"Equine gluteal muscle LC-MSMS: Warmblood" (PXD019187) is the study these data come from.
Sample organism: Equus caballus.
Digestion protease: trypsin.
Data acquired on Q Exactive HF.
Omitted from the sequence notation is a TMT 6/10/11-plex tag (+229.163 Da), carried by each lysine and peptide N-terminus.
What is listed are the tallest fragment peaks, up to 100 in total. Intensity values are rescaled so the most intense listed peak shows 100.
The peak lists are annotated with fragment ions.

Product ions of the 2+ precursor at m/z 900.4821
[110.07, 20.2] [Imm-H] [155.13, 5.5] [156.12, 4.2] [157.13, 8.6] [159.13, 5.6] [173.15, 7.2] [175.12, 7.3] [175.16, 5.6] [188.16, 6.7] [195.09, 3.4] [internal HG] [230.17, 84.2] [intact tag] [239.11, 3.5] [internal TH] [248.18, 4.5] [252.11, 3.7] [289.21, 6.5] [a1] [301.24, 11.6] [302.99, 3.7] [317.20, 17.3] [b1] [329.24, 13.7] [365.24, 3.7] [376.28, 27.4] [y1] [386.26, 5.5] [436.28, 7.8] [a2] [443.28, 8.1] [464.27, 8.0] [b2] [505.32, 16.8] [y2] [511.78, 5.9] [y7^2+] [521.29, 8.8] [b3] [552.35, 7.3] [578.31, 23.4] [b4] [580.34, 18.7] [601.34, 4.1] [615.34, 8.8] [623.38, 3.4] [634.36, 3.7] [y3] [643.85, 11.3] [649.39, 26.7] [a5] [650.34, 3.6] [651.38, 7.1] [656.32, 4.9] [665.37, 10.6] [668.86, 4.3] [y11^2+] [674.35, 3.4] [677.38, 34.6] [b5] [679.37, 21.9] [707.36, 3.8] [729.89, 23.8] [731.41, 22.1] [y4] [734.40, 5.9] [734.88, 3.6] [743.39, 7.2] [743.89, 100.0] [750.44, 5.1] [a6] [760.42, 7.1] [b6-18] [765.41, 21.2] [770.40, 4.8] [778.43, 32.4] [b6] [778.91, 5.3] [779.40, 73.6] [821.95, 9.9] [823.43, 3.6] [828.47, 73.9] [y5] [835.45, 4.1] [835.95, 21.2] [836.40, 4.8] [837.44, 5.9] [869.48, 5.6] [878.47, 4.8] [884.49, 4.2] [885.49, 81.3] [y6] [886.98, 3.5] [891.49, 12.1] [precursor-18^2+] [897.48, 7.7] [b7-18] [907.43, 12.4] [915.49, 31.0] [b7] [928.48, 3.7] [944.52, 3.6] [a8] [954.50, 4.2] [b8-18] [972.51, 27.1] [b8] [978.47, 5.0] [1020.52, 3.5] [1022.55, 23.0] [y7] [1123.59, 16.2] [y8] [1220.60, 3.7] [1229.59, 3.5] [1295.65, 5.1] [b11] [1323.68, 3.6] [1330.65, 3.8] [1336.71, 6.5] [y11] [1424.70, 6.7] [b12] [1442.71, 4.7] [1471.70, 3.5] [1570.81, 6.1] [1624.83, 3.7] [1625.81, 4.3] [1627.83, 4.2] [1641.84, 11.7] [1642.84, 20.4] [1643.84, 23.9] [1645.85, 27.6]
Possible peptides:
1) SFGGVTHGPPEEK: 0.99
Mods: only the fixed ones; Molecular formula: C75[13C]8H128N18[15N]2O24; Calculated mass: 1798.9619 Da; Error: -6.8 ppm; Matched intensity: 50%; Bonds covered: 12 of 12; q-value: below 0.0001; Order not shown by the fragments: none